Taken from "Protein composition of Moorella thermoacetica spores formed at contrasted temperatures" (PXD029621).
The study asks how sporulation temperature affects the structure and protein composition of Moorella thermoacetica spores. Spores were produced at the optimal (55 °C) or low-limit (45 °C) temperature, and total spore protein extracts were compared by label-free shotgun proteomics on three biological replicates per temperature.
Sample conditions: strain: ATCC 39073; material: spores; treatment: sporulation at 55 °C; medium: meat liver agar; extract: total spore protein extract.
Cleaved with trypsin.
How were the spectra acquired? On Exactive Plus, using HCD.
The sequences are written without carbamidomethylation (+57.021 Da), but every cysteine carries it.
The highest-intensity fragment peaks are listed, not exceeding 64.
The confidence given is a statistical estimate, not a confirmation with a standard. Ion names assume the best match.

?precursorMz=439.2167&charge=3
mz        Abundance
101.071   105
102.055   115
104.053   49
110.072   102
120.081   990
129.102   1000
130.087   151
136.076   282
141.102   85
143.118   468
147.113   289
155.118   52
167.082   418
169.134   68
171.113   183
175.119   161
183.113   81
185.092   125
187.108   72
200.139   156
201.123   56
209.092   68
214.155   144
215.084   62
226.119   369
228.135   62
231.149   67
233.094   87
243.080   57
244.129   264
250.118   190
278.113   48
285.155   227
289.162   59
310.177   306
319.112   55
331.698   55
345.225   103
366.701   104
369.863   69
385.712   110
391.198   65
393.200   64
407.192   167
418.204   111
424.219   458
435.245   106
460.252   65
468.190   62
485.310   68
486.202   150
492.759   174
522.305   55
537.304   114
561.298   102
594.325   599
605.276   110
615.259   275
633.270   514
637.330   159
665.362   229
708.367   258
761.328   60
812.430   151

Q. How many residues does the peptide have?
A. 11 residues.

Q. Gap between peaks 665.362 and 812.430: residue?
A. The observed gap, 147.068, agrees with the residue mass of phenylalanine (F), 147.068.

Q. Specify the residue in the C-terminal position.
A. K, lysine.

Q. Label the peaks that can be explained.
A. 147.113: y1 +K, 310.177: y2 +Y, 424.219: y3 +N, 537.304: y4 +I, 594.325: y5 +G, 665.362: y6 +A, 812.430: y7 +F, 129.102: y1-H2O, 130.087: y1-NH3, 407.192: y3-NH3, 243.080: b2-H2O, 486.202: b4-H2O, 633.270: b5-H2O, 761.328: b7-H2O, 102.055: a1, 233.094: a2, 143.118: internal GI-CO, 171.113: internal GI, 200.139: internal IN-CO, 228.135: internal IN, 244.129: internal DK, 250.118: internal NY-CO, 278.113: internal NY, 285.155: internal GIN, 391.198: internal DKF, 104.053: imm(M), 120.081: imm(F), 136.076: imm(Y)

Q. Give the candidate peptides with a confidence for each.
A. EMDKFAGINYK (confidence 99%)